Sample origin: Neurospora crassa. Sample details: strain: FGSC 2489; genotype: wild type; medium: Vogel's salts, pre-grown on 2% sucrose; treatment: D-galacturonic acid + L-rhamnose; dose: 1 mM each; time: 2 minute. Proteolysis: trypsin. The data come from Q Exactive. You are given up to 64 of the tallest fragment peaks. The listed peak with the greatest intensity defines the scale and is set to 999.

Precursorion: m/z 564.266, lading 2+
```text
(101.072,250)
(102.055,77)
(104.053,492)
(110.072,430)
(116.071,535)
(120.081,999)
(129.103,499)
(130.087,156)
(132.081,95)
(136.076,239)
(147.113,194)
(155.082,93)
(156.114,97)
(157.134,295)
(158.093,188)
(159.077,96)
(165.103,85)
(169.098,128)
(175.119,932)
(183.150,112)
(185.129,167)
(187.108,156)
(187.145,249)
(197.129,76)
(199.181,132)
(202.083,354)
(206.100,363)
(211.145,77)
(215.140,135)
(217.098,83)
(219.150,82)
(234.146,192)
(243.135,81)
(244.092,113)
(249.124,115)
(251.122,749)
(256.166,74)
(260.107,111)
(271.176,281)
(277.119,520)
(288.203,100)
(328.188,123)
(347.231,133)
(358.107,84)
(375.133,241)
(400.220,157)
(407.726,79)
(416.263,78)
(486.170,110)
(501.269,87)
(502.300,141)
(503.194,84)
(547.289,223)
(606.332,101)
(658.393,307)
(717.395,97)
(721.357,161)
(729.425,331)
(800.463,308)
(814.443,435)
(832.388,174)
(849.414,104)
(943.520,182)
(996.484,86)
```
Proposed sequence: MFQDMQISK, almost certain
PTMs: none; Calculated mass: 1126.5151 Da; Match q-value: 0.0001; Precursor neutral mass: 1126.517 Da; Residues whose order the peaks leave open: M5-Q6
Annotated peaks:
```text
(101.072,250) "Imm-Q"
(102.055,77) "?"
(104.053,492) "Imm-M"
(110.072,430) "?"
(116.071,535) "?"
(120.081,999) "Imm-F"
(129.103,499) "y1-H2O"
(130.087,156) "y1-NH3"
(132.081,95) "?"
(136.076,239) "?"
(147.113,194) "y1"
(155.082,93) "?"
(156.114,97) "?"
(157.134,295) "?"
(158.093,188) "?"
(159.077,96) "?"
(165.103,85) "?"
(169.098,128) "?"
(175.119,932) "?"
(183.150,112) "?"
(185.129,167) "?"
(187.108,156) "?"
(187.145,249) "?"
(197.129,76) "?"
(199.181,132) "?"
(202.083,354) "?"
(206.100,363) "?"
(211.145,77) "?"
(215.140,135) "?"
(217.098,83) "?"
(219.150,82) "?"
(234.146,192) "y2"
(243.135,81) "?"
(244.092,113) "?"
(249.124,115) "?"
(251.122,749) "a2"
(256.166,74) "?"
(260.107,111) "?"
(271.176,281) "?"
(277.119,520) "?"
(288.203,100) "?"
(328.188,123) "?"
(347.231,133) "y3"
(358.107,84) "?"
(375.133,241) "int QDM"
(400.220,157) "?"
(407.726,79) "?"
(416.263,78) "?"
(486.170,110) "?"
(501.269,87) "?"
(502.300,141) "?"
(503.194,84) "int QDMQ"
(547.289,223) "?"
(606.332,101) "y5"
(658.393,307) "?"
(717.395,97) "?"
(721.357,161) "y6"
(729.425,331) "?"
(800.463,308) "?"
(814.443,435) "?"
(832.388,174) "y7-NH3"
(849.414,104) "y7"
(943.520,182) "?"
(996.484,86) "y8"
```